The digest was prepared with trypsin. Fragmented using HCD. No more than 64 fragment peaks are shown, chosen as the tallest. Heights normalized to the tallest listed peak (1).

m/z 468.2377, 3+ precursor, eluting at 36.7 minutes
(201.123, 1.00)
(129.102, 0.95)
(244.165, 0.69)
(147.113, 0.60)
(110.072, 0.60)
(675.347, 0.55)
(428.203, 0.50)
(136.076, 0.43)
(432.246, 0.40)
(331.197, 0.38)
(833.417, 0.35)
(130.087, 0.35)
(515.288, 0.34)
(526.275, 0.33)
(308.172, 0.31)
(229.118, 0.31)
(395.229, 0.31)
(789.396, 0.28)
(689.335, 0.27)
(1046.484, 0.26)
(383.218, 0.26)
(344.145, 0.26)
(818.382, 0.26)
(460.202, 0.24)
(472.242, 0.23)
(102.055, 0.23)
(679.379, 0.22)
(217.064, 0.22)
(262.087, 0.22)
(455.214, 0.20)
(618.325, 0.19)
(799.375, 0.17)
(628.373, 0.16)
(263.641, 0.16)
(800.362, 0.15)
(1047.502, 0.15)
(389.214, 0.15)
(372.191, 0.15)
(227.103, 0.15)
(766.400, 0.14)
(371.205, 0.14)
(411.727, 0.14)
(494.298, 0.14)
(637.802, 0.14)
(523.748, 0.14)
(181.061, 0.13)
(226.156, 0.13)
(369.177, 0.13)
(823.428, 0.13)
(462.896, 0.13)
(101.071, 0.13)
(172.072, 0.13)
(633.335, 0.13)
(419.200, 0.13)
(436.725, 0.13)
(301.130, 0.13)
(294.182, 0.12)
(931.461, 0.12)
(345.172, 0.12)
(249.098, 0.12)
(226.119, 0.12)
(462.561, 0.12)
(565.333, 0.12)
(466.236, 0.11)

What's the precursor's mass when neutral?
It is 1401.691 Da, since (m/z − 1.00728) × 3 gives that value.

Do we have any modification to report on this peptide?
No, none to report.

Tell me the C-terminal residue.
That is lysine (K).

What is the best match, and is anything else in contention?
1. KDIDIEYHQNK - 99%

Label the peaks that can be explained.
129.102	y1-H2O
147.113	y1
110.072	immonium H
136.076	immonium Y
130.087	y1-NH3
526.275	y4
689.335	y5
1046.484	y8
344.145	int(DID)
818.382	y6
472.242	b4
102.055	immonium E
455.214	b4-NH3
263.641	y4++
800.362	y6-H2O
389.214	y3
372.191	y3-NH3
227.103	b2-NH3
371.205	y3-H2O
637.802	y10++
523.748	y8++
462.896	p-NH3+++ isotope
101.071	immonium Q
931.461	y7
345.172	y5++
226.119	b2-H2O
462.561	p-NH3+++
466.236	y7++